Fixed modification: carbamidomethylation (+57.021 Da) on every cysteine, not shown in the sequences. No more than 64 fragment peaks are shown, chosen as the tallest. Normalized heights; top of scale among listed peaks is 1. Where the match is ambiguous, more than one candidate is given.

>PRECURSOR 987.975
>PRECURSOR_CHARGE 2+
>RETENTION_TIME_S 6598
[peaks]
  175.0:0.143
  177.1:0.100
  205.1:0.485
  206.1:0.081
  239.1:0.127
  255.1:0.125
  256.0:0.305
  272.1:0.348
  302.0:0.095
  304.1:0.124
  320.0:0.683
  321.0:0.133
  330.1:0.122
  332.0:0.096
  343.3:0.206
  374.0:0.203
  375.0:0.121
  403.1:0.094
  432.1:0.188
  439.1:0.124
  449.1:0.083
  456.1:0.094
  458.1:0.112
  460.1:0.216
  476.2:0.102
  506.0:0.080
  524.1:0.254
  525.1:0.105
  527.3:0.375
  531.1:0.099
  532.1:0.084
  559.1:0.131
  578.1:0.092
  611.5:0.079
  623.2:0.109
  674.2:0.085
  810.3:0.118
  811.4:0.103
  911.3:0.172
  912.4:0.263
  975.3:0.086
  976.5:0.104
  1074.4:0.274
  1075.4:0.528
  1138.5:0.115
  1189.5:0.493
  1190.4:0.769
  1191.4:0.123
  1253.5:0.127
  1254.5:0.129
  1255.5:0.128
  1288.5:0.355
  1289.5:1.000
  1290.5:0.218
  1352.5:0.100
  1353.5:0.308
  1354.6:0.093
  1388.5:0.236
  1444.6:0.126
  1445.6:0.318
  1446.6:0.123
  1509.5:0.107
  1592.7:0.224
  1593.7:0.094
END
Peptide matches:
  M(+15.99)GDFGVVDYTSLM(+15.99)ALAPR | 99%
Modifications: oxidation on M1 and oxidation on M13 | Chemical formula: C86H135N21O28S2 | Backbone bonds with an ion: 12 of 17 | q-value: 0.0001 | Source protein: Putative major head protein (ORF122, F1D1E5) | Location: 4-21
Ions assigned: 175.0: y1, 272.1: y2, 343.3: y3, 456.1: y4, 527.3: y5, 674.2: y6, 1138.5: y10, 1253.5: y11, 1352.5: y12, 205.1: b2, 320.0: b3, 524.1: b5, 623.2: b6, 255.1: y2-17, 302.0: b3-18, 449.1: b4-18, 506.0: b5-18, 177.1: a2, 439.1: a4, 525.1: b5 iso1

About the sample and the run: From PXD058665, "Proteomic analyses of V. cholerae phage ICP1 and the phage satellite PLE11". Species listed for the study: Vibrio cholerae O1 biovar El Tor str. N16961 and Vibrio phage ICP1_2006_E. Sample conditions: strain: ICP1_2006_Dha_E deltaCRISPR deltacas2-3; material: purified ICP1 virions; genotype: PLE-negative host; treatment: infection with ICP1_2006_Dha_E deltaCRISPR deltacas2-3 at MOI 2.5. Proteins were subjected to digestion with trypsin. Precursors were fragmented using HCD; instrument: Orbitrap Fusion Lumos. Fragment masses are of low resolution, good to about 0.5 m/z.